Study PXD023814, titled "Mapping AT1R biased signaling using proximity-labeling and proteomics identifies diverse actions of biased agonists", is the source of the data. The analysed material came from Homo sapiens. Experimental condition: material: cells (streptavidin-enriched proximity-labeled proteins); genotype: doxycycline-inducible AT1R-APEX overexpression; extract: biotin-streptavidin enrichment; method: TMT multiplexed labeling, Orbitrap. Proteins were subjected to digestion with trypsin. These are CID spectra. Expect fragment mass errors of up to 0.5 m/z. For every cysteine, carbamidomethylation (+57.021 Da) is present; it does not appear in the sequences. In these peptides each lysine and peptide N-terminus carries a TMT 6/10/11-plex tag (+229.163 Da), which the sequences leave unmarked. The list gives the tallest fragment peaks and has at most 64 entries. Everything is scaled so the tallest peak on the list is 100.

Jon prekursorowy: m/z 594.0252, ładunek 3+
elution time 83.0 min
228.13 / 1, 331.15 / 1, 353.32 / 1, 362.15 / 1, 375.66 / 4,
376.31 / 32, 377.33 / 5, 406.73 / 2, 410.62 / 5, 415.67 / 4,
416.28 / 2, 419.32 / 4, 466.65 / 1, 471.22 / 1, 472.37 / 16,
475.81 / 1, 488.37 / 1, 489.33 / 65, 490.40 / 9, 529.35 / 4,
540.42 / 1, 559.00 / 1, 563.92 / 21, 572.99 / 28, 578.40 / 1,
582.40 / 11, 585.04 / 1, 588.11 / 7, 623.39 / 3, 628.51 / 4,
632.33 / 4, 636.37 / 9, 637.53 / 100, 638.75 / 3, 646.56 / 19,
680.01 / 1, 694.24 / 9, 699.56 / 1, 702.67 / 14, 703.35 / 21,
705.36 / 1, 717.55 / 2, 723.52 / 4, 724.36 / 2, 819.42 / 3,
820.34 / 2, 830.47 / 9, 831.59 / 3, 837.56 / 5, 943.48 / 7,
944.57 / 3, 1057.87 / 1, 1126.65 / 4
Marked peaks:
* 376.31 = y1
* 377.33 = y1 isotope
* 415.67 = b6++
* 419.32 = y5++
* 472.37 = b7++
* 489.33 = y2
* 490.40 = y2 isotope
* 529.35 = b8++
* 563.92 = b9-H2O++
* 572.99 = b9++
* 588.11 = precursor-H2O+++
* 636.37 = y3
* 637.53 = b10-H2O++
* 646.56 = b10++
* 694.24 = b11-H2O++ or b11-NH3++
* 703.35 = b11++
* 723.52 = y4
* 724.36 = y4 isotope
* 819.42 = y5-H2O
* 830.47 = b6
* 831.59 = b6 isotope
* 837.56 = y5
* 943.48 = b7
* 944.57 = b7 isotope
* 1126.65 = b9-H2O
Potential peptides:
1) TIADSLINSFLK	0.99
Chemical formula: C76[13C]8H140N16[15N]2O23 | Monoisotopic mass: 1779.0548 Da | Matched intensity: 84% | Bond coverage: 6 of 11 | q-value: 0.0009 | Protein: Kinesin-like protein KIF14 (KIF14, Q15058) | Position in protein: 1262-1273 | Stretches of unproven order: T1-L6